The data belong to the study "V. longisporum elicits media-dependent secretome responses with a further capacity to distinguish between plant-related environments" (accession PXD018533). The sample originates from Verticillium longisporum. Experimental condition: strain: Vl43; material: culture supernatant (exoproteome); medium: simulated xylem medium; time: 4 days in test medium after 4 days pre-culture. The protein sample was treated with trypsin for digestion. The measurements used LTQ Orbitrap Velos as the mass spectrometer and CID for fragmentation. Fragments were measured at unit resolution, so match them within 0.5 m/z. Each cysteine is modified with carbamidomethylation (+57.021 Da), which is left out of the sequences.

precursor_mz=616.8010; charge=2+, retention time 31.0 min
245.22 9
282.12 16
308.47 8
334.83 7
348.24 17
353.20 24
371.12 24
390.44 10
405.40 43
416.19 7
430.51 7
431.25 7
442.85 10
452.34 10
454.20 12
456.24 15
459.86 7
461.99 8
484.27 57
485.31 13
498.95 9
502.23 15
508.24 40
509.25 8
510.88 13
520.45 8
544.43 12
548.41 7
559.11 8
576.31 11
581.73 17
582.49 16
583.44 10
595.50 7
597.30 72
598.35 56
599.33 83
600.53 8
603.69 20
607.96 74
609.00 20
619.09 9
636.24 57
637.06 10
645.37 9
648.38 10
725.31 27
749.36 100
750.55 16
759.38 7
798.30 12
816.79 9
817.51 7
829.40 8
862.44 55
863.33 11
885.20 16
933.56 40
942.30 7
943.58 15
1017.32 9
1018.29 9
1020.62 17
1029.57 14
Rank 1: DPSALLQCGSGK
Confidence in the match: 0.99
Competing matches: n/a
Molecular formula: C50H85N15O19S; Calculated monoisotopic mass: 1231.5867 Da; Precursor error: +0.6 ppm; Intensity explained: 56%; Bonds covered: 9 of 11; Observed mass: 1231.587 Da
Fragment assignments: 282.12 is b(3)-H2O | 348.24 is y(4) | 353.20 is b(4)-H2O | 371.12 is b(4) | 456.24 is a(5) | 484.27 is b(5) | 485.31 is b(5) isotope | 508.24 is y(5) | 509.25 is y(5) isotope | 510.88 is y(10)++ | 597.30 is b(6) | 607.96 is precursor-H2O++ | 636.24 is y(6) | 637.06 is y(6) isotope | 725.31 is b(7) | 749.36 is y(7) | 750.55 is y(7) isotope | 862.44 is y(8) | 863.33 is y(8) isotope | 933.56 is y(9) | 942.30 is b(9) | 1020.62 is y(10) | 1029.57 is b(10)